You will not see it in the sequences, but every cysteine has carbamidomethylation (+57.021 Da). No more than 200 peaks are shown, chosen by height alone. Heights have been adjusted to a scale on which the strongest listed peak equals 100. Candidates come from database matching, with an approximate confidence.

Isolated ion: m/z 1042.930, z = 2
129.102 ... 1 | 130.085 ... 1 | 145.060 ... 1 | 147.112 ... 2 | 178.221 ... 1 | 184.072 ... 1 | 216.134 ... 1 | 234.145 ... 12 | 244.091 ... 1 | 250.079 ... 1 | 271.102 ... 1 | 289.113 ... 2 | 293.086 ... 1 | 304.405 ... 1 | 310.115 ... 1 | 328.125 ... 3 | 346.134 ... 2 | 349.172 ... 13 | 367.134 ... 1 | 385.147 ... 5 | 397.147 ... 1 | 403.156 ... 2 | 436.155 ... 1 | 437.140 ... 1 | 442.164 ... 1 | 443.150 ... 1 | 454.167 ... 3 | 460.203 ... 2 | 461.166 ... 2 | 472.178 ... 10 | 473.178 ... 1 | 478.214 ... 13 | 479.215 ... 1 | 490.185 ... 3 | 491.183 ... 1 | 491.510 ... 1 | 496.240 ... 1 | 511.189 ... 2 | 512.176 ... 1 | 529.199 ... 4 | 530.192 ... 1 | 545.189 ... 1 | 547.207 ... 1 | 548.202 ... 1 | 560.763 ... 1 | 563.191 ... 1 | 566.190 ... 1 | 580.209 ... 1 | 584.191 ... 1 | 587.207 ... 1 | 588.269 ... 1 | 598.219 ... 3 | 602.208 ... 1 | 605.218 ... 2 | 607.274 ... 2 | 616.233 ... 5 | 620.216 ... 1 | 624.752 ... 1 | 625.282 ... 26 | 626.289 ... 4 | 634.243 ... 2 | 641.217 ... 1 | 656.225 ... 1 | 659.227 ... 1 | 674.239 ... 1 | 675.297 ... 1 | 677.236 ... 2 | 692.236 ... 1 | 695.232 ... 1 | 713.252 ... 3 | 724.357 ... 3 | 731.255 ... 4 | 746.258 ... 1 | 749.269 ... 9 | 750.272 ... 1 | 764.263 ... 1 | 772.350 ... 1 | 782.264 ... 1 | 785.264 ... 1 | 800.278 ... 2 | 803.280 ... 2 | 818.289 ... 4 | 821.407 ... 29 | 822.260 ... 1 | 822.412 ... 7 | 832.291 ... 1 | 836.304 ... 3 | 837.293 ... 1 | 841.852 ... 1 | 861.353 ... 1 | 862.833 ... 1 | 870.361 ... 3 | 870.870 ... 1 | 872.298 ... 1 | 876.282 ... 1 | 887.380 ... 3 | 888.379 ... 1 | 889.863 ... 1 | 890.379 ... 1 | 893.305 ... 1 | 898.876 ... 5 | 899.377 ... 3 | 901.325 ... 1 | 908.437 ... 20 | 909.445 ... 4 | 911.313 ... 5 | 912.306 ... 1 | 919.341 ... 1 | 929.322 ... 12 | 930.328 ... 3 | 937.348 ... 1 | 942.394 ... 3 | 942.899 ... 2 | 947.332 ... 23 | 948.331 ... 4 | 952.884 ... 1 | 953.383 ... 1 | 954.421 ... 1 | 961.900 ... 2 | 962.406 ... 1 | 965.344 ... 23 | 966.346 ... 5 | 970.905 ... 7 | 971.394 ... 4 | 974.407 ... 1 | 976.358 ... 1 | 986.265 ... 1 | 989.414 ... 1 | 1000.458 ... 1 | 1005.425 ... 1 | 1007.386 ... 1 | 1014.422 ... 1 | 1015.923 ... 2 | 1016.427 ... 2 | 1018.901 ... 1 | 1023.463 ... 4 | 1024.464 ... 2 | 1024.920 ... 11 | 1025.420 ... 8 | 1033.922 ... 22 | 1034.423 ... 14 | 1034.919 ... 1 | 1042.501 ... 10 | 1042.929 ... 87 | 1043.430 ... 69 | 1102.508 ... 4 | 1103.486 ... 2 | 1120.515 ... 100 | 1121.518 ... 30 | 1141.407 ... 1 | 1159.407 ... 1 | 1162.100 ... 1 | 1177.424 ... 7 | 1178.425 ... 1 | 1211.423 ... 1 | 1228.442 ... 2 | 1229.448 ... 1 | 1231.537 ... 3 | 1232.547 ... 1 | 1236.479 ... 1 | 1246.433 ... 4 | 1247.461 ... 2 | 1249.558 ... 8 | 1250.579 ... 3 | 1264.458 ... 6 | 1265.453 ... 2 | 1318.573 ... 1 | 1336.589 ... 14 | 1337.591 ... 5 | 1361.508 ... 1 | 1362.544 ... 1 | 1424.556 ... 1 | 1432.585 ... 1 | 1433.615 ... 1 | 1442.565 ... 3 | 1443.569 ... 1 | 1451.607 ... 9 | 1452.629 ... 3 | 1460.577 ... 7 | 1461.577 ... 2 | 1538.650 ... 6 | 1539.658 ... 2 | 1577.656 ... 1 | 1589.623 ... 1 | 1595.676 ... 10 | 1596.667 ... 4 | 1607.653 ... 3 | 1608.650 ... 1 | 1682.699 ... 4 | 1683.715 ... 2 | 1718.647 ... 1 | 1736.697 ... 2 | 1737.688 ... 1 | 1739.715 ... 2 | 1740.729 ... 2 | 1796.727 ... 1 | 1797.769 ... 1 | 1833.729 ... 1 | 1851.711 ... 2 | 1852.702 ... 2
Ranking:
1. GSGSGGSGSDSEPDSPVFEDSK (secure)
Modifications: none
Chemical formula: C83H125N23O40
Calculated mass: 2083.8454 Da
Bonds covered: 21 of 21
Observed mass: 2083.845 Da
Assignments:
129.102 y1-18
130.085 y1-17
145.060 b2
147.112 y1
184.072 b3-18
216.134 y2-18
234.145 y2
271.102 b4-18
289.113 b4
328.125 b5-18
346.134 b5
349.172 y3
385.147 b6-18
403.156 b6
460.203 y4-18
472.178 b7-18
473.178 b7-18 isotope
478.214 y4
479.215 y4 isotope
490.185 b7
496.240 int(PDSPV)
529.199 b8-18
547.207 b8
588.269 int(PVFED)
607.274 y5-18
616.233 b9-18
625.282 y5
626.289 y5 isotope
634.243 b9
675.297 int(PVFEDS)
724.357 y6
731.255 b10-18
749.269 b10
750.272 b10 isotope
818.289 b11-18
821.407 y7
822.412 y7 isotope
836.304 b11
841.852 y16(2+)
861.353 y17-18(2+)
870.361 y17(2+)
870.870 y17(2+) isotope
889.863 y18-18(2+)
898.876 y18(2+)
899.377 y18(2+) isotope
908.437 y8
909.445 y8 isotope
937.348 a12
942.394 y19(2+)
942.899 y19(2+) isotope
947.332 b12-18
948.331 b12-18 isotope
961.900 y20-18(2+)
962.406 y20-18(2+) isotope
965.344 b12
966.346 b12 isotope
970.905 y20(2+)
1005.425 y21-18(2+)
1014.422 y21(2+)
1023.463 y9
1024.464 y9 isotope
1033.922 prec-18(2+)
1034.423 prec-18(2+) isotope
1034.919 prec-18(2+) 2nd isotope
1042.929 prec(2+)
1043.430 prec(2+) isotope
1102.508 y10-18
1103.486 y10-17
1120.515 y10
1121.518 y10 isotope
1159.407 b14-18
1177.424 b14
1178.425 b14 isotope
1231.537 y11-18
1232.547 y11-18 isotope
1246.433 b15-18
1249.558 y11
1264.458 b15
1265.453 b15 isotope
1318.573 y12-18
1336.589 y12
1337.591 y12 isotope
1361.508 b16
1432.585 a17
1433.615 y13-18
1442.565 b17-18
1443.569 b17-18 isotope
1451.607 y13
1460.577 b17
1461.577 b17 isotope
1538.650 y14
1539.658 y14 isotope
1577.656 y15-18
1589.623 b18-18
1595.676 y15
1596.667 y15 isotope
1607.653 b18
1608.650 b18 isotope
1682.699 y16
1683.715 y16 isotope
1736.697 b19
1737.688 b19 isotope
1739.715 y17
1740.729 y17 isotope
1796.727 y18
1851.711 b20
1852.702 b20 isotope

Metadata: Conditions of this sample: run type: standard. Fragmented by HCD. Source: synthetic peptides.